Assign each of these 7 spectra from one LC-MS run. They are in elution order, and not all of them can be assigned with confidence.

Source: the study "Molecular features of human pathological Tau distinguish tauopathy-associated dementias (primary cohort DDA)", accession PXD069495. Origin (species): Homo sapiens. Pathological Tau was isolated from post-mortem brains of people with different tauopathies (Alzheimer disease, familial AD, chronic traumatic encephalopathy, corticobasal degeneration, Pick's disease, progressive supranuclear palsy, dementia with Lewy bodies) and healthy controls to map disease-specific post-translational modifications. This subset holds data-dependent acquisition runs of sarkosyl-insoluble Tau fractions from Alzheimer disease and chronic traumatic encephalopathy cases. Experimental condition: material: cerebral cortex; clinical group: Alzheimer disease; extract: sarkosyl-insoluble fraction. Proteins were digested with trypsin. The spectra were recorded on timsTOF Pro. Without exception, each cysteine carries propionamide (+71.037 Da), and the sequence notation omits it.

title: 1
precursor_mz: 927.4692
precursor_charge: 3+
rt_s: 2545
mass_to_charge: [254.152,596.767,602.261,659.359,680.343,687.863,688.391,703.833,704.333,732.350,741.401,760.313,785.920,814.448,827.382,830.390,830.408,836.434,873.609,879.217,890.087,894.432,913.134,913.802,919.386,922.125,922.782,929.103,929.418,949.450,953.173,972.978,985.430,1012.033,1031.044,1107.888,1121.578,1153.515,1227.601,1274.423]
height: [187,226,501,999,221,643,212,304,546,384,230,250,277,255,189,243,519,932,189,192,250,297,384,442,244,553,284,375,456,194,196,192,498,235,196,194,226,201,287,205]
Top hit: SGDRGETGPAGPAGPVGPVGAR[+0.9840]GPAGPQGPR
Certainty: 40%
Fragment assignments:
| m/z | ion |
|---|---|
| 836.434 | y9 |
| 1121.578 | y12 |
| 659.359 | y14^2+ |
| 687.863 | y15^2+ |
| 785.920 | y17^2+ |
| 814.448 | y18^2+ |
| 602.261 | b6 |
| 760.313 | b8 |
| 985.430 | b11 |
| 1153.515 | b13 |
| 703.833 | b16^2+ |
| 732.350 | b17^2+ |
| 830.408 | b19^2+ |
| 894.432 | b21^2+ |
| 972.978 | b22^2+ |
| 1031.044 | y24-NH3^2+ |
| 596.767 | b14-H2O^2+ |

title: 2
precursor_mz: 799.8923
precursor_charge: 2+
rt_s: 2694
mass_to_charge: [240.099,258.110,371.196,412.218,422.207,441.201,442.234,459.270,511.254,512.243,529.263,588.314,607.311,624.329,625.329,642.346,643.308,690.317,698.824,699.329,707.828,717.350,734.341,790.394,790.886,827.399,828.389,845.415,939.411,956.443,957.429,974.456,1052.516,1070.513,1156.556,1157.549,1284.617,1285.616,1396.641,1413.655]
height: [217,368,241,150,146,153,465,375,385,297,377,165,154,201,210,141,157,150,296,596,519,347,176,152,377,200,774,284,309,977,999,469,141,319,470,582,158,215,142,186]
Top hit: no reliable match

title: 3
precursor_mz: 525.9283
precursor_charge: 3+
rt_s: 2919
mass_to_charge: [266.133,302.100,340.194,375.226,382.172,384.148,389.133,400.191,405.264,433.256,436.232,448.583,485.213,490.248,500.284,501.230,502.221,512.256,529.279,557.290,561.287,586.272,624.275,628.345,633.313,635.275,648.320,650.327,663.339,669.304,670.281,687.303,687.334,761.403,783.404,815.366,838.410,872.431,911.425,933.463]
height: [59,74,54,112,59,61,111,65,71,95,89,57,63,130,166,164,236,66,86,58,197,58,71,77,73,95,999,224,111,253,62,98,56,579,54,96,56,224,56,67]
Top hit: EKN[+0.9840]QWQLSADDLK
Certainty: 75%
Other candidates: EKNQ[+0.9840]WQLSADDLK (prob. 20%)
Localization is not certain.
Species: Homo sapiens
Fragment assignments (best match):
| m/z | ion |
|---|---|
| 375.226 | y3 |
| 490.248 | y4 |
| 561.287 | y5 |
| 648.320 | y6 |
| 761.403 | y7 |
| 501.230 | b4 |
| 687.303 | b5 |
| 815.366 | b6 |
| 872.431 | y8-NH3 |
| 436.232 | y8-H2O^2+ |
| 669.304 | b5-H2O |
| 670.281 | b5-NH3 |
| 911.425 | b7-NH3 |
| 302.100 | internal ADD |
| 389.133 | internal SADD |

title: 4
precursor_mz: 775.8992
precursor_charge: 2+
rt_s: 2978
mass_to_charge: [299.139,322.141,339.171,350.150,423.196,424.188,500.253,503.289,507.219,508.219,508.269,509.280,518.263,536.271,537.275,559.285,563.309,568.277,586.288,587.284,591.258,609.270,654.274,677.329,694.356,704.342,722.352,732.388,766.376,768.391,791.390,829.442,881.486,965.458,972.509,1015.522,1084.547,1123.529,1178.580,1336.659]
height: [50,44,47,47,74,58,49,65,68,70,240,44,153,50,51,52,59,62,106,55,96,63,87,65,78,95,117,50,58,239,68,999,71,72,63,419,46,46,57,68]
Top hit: LTTGYWPTQSATPK
Certainty: 90%
Elemental formula: C71H107N17O22
Precursor mass error: +4.0 ppm
Backbone bonds with an ion: 6 of 13
Species: Homo sapiens
Fragment assignments:
| m/z | ion |
|---|---|
| 503.289 | y5 |
| 732.388 | y7 |
| 829.442 | y8 |
| 1015.522 | y9 |
| 508.269 | y9^2+ |
| 1178.580 | y10 |
| 1336.659 | y12 |
| 536.271 | b5 |
| 722.352 | b6 |
| 518.263 | b5-H2O |
| 704.342 | b6-H2O |
| 694.356 | a6 |
| 322.141 | internal TGY |
| 350.150 | internal YW |
| 508.219 | internal TGYW |
| 586.288 | internal PTQSAT |

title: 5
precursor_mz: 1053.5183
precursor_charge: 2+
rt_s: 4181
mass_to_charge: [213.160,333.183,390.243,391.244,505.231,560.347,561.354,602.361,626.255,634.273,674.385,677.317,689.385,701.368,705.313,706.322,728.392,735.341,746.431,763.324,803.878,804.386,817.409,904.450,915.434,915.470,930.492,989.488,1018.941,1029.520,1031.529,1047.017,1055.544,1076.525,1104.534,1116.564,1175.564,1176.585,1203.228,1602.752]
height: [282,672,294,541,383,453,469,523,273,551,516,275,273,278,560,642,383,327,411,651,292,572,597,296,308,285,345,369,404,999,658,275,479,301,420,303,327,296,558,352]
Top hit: YLLLGNAEDSPDQSGIVADK picked at isotope +1
Certainty: 85%
Elemental formula: C91H145N23O34
Backbone bonds with an ion: 9 of 19
Species: Homo sapiens
Fragment assignments:
| m/z | ion |
|---|---|
| 333.183 | y3 |
| 602.361 | y6 |
| 689.385 | y7 |
| 1029.520 | y10 |
| 1116.564 | y11 |
| 1602.752 | y16 |
| 390.243 | b3 |
| 560.347 | b5 |
| 674.385 | b6 |
| 989.488 | b9 |
| 1076.525 | b10 |
| 915.434 | y9-NH3 |
| 728.392 | b7-NH3 |
| 561.354 | b5 isotope |

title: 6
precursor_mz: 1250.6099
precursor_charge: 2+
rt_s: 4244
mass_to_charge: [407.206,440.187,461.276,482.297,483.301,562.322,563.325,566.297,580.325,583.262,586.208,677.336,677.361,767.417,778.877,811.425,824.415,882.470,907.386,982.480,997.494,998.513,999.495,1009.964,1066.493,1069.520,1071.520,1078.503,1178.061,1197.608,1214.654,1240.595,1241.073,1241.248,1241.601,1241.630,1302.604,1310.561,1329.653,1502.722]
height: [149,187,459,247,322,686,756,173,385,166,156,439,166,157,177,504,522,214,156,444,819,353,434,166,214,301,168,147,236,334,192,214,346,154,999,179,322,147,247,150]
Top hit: LKDLNSQAD[+14.0157]SLMTSSAFDTSQVK
Certainty: 15%
Other candidates: LKD[+14.0157]LNSQADSLMTSSAFDTSQVK (prob. 15%); LK[+14.0157]DLNSQADSLMTSSAFDTSQVK (prob. 10%)
Localization is not certain.
Fragment assignments (best match):
| m/z | ion |
|---|---|
| 461.276 | y4 |
| 562.322 | y5 |
| 677.336 | y6 |
| 824.415 | y7 |
| 982.480 | y9 |
| 1069.520 | y10 |
| 999.495 | b9 |
| 1241.601 | parent-H2O^2+ |

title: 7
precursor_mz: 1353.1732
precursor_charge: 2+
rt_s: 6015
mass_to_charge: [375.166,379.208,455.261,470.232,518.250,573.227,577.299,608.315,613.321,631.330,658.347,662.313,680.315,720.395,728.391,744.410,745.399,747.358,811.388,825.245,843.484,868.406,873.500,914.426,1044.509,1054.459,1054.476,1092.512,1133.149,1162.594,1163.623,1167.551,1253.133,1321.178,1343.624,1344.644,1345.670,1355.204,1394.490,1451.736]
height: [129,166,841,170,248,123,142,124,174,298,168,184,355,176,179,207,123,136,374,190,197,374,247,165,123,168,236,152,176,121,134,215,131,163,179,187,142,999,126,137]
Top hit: TTSDLLLVMSNLYSLN[+0.9840]AGSLTM[+15.9949]SEK
Certainty: 80%
Fragment assignments:
| m/z | ion |
|---|---|
| 811.388 | y7 |
| 868.406 | y8 |
| 1054.476 | y10 |
| 1167.551 | y11 |
| 518.250 | b5 |
| 631.330 | b6 |
| 744.410 | b7 |
| 843.484 | b8 |
| 1451.736 | b13 |
| 613.321 | b6-H2O |
| 1344.644 | parent-NH3^2+ |